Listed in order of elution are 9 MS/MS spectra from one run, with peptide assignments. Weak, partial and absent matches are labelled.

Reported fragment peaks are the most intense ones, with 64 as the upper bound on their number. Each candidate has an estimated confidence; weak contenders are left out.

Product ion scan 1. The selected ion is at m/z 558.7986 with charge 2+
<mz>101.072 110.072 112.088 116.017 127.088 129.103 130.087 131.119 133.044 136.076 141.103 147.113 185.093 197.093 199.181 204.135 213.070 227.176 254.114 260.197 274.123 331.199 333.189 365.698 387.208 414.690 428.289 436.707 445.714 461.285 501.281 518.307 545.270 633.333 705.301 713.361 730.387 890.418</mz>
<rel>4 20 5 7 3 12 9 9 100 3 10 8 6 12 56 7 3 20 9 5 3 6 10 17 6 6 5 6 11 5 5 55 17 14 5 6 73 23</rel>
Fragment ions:
y1: 147.113
y4: 461.285
y5: 633.333
y6: 730.387
y6++: 365.698
y7: 890.418
y7++: 445.714
b2: 227.176
b3: 387.208
y1-H2O: 129.103
y1-NH3: 130.087
y6-NH3: 713.361
y7-H2O++: 436.707
a2: 199.181
internal-LC(+57.02): 274.123
imm. R-NH3: 112.088
imm. C(cam): 133.044
Proposed sequence: LLC(+57.02)PD(+57.02)GTRK [less likely, 15%] or LLC(+57.02)PDGTRK(+57.02) [less likely, 10%]

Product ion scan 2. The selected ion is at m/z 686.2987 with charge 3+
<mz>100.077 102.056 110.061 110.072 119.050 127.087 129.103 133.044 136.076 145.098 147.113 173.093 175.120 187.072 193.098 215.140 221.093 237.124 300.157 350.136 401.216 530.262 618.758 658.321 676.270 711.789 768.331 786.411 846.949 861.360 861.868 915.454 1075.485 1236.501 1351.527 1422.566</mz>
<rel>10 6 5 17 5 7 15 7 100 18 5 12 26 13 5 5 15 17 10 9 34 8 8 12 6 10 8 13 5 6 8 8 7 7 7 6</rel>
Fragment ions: nothing assigned
Proposed sequence: no confident match

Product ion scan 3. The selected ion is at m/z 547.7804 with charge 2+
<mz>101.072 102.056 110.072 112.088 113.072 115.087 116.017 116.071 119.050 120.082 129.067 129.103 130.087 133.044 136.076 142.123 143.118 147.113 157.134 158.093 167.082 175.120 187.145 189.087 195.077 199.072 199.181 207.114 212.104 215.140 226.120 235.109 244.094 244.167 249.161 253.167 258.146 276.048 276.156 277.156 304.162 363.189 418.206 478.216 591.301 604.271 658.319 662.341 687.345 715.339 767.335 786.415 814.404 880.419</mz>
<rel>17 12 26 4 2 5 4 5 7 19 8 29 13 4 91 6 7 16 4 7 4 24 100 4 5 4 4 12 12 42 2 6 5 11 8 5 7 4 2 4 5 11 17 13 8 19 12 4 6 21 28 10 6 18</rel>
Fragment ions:
y1: 175.120
y2: 304.162
y3: 418.206
y5: 604.271
y6: 767.335
y7: 880.419
b2: 215.140
y1-NH3: 158.093
a2: 187.145
internal-YA-CO: 207.114
internal-YA: 235.109
internal-NE: 244.094
internal-IY-CO: 249.161
internal-IY: 277.156
imm. E: 102.056
imm. R-NH3: 112.088
imm. Y: 136.076
Proposed sequence: TLIYAN(+0.98)NER [highly likely, 95%]
Mass error: +5.3 ppm | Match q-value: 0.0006 | Protein: Immmunoglobulin lambda light chain variable region (IGL, A0A0A1E538)

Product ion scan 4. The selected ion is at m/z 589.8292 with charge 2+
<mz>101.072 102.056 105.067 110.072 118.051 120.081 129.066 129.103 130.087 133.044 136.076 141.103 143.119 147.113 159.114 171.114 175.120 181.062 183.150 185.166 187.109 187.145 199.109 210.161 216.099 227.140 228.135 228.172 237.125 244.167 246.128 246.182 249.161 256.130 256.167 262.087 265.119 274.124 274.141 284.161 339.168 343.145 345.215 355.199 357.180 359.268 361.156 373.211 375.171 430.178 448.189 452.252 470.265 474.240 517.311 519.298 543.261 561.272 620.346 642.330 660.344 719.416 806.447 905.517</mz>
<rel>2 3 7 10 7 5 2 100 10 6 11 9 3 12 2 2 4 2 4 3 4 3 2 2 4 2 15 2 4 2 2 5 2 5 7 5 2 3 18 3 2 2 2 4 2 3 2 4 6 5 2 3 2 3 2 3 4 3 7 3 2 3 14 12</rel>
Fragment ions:
y1: 147.113
y2: 246.182
y3: 359.268
y4: 519.298
y5: 620.346
y6: 719.416
y7: 806.447
y8: 905.517
b2: 274.141
b3: 373.211
y1-H2O: 129.103
y1-NH3: 130.087
y2-H2O: 228.172
b2-H2O: 256.130
b3-H2O: 355.199
a3: 345.215
internal-VTC(+57.02)-H2O: 343.145
internal-VTC(+57.02): 361.156
internal-TC(+57.02)L: 375.171
internal-SVTC(+57.02): 448.189
internal-VTC(+57.02)L: 474.240
imm. C(cam): 133.044
Proposed sequence: SK(+58.01)VSVTC(+57.02)LVK [about even, 45%] or (+58.01)-SKVSVTC(+57.02)LVK [less likely, 20%]

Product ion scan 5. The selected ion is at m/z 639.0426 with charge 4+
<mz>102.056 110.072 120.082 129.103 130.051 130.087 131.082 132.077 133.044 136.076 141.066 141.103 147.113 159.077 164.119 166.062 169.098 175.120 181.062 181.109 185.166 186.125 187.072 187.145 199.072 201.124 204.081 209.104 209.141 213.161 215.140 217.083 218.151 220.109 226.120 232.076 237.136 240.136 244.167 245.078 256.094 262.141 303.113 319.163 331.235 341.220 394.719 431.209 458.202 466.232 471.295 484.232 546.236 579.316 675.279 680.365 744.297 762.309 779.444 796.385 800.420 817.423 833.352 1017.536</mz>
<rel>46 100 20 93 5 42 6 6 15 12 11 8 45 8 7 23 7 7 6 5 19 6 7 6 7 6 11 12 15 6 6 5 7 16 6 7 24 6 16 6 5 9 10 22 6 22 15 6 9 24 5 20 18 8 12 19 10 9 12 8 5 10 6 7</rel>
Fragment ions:
y1: 147.113
y2: 262.141
y3: 319.163
y4: 466.232
y5: 579.316
y6: 680.365
y7: 817.423
y9: 1017.536
y13++: 796.385
b4: 431.209
b5: 546.236
b6: 675.279
b7: 762.309
b8: 833.352
y1-H2O: 129.103
y1-NH3: 130.087
b7-H2O: 744.297
internal-C(+57.02)AA: 303.113
imm. E: 102.056
imm. H: 110.072
imm. F: 120.082
imm. C(cam): 133.044
Proposed sequence: KC(+57.02)AADESAENC(+57.02)DK(+57.02)SLHTLFGDK [about even, 45%] or KC(+57.02)AADESAENC(+57.02)D(+57.02)KSLHTLFGDK [less likely, 25%]

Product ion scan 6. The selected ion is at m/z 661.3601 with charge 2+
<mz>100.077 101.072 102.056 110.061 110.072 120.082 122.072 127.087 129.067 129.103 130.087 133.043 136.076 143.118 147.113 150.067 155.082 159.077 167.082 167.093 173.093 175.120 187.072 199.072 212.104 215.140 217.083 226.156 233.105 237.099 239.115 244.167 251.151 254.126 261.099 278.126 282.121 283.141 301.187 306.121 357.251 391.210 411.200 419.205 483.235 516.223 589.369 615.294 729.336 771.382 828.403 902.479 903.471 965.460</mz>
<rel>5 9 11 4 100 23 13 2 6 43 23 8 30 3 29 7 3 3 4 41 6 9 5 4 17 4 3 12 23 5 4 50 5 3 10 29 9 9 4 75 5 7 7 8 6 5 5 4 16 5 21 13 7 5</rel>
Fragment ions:
y1: 147.113
y2: 244.167
y3: 357.251
b2: 282.121
b4: 516.223
b5: 615.294
b6: 729.336
b7: 828.403
b8: 965.460
b8++: 483.235
y1-H2O: 129.103
y1-NH3: 130.087
y2-H2O: 226.156
a1: 167.093
a2: 254.126
internal-HL: 251.151
imm. H: 110.072
imm. F: 120.082
Proposed sequence: (+57.02)-HSSFVNVHLPK [about even, 45%] or H(+57.02)SSFVNVHLPK [less likely, 25%]

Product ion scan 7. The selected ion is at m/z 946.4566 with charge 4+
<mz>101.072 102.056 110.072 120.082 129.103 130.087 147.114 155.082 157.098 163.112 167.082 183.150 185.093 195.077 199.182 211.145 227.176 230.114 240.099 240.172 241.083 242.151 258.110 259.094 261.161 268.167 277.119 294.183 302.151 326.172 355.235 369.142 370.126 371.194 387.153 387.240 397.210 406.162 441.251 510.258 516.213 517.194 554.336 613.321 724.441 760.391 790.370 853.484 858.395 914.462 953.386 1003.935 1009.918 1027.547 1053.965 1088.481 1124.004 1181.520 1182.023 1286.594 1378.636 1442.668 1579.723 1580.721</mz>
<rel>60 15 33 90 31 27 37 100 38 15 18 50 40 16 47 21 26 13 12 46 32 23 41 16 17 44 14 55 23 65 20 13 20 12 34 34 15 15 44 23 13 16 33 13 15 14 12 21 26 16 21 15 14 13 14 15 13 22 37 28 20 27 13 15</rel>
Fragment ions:
y1: 147.114
y2: 294.183
y3: 441.251
y4: 554.336
y6: 724.441
y7: 853.484
y12: 1442.668
y13: 1579.723
y13++: 790.370
y18++: 1088.481
y19++: 1124.004
y20++: 1181.520
y22++: 1286.594
y24++: 1378.636
b2: 227.176
b3: 355.235
b5: 613.321
b6: 760.391
b8: 914.462
b9: 1027.547
y1-H2O: 129.103
y1-NH3: 130.087
a2: 199.182
internal-AAV: 242.151
internal-DAA: 258.110
internal-PGI: 268.167
internal-FPG: 302.151
internal-PLD: 326.172
internal-QEE-H2O: 369.142
internal-LQE: 371.194
internal-QEE: 387.153
internal-PLDA: 397.210
internal-EEF: 406.162
internal-PSPLD: 510.258
imm. Q: 101.072
imm. E: 102.056
imm. H: 110.072
imm. F: 120.082
y20++ iso1: 1182.023
y13 iso1: 1580.721
Proposed sequence: LLQEEFPGIPSPLDAAVEC(+57.02)HHGEC(+57.02)QDEGILFFK [more likely than not, 75%]

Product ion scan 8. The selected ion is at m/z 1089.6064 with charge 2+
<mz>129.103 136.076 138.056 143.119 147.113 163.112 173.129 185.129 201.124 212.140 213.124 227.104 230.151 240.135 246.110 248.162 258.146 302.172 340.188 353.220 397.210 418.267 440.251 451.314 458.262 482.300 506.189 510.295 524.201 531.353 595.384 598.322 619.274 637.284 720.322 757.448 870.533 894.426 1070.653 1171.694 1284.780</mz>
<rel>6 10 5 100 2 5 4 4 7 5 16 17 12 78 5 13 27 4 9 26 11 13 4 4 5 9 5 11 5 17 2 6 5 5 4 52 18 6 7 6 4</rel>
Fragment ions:
y1: 147.113
y2: 248.162
y4: 418.267
y5: 531.353
y7: 757.448
y8: 870.533
y10: 1070.653
y11: 1171.694
y12: 1284.780
b2: 258.146
b4: 458.262
b8: 894.426
y1-H2O: 129.103
b2-H2O: 240.135
b3-H2O: 353.220
b4-H2O: 440.251
b6-H2O: 598.322
a1: 143.119
a2: 230.151
internal-SI-CO: 173.129
internal-SI: 201.124
internal-PE: 227.104
internal-SGT: 246.110
internal-LTS: 302.172
internal-LPE: 340.188
internal-PELG: 397.210
internal-PELGI: 510.295
imm. Y: 136.076
Proposed sequence: (+57.02)-LSISGTYDLTSILPELGITK [more likely than not, 70%]

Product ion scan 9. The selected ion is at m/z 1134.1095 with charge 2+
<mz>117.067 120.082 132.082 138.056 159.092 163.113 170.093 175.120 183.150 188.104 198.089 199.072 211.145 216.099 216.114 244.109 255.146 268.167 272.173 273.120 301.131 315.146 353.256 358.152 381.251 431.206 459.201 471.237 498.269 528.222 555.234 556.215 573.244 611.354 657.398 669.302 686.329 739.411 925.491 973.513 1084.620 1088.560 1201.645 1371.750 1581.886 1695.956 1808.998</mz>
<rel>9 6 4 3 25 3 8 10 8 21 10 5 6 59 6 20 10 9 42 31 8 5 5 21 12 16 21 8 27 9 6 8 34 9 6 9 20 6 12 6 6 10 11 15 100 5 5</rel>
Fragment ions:
y1: 175.120
y2: 272.173
y4: 498.269
y5: 611.354
y6: 739.411
y7: 925.491
y8: 1088.560
y9: 1201.645
y11: 1371.750
y13: 1581.886
y15: 1808.998
b2: 216.099
b3: 273.120
b4: 459.201
b5: 573.244
b6: 686.329
y2-NH3: 255.146
b2-H2O: 198.089
b5-H2O: 555.234
b5-NH3: 556.215
b6-NH3: 669.302
a1: 117.067
a2: 188.104
a4: 431.206
internal-IP-CO: 183.150
internal-IP: 211.145
internal-GW-CO: 216.114
internal-GW: 244.109
internal-PIG: 268.167
internal-WN: 301.131
internal-WQ: 315.146
internal-GWN: 358.152
internal-IPIG: 381.251
internal-GWNI: 471.237
internal-PIGLLY: 657.398
imm. W: 159.092
Proposed sequence: (+57.02)-SAGWNIPIGLLYWQLPEPR [more likely than not, 65%]

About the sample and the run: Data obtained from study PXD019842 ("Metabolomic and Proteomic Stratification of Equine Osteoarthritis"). The biological source of the sample is Equus caballus. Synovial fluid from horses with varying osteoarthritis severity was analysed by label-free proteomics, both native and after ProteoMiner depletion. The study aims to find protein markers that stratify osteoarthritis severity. Experimental condition: material: synovial fluid; extract: native (no depletion). Protease: trypsin. Analysis was carried out on Q Exactive.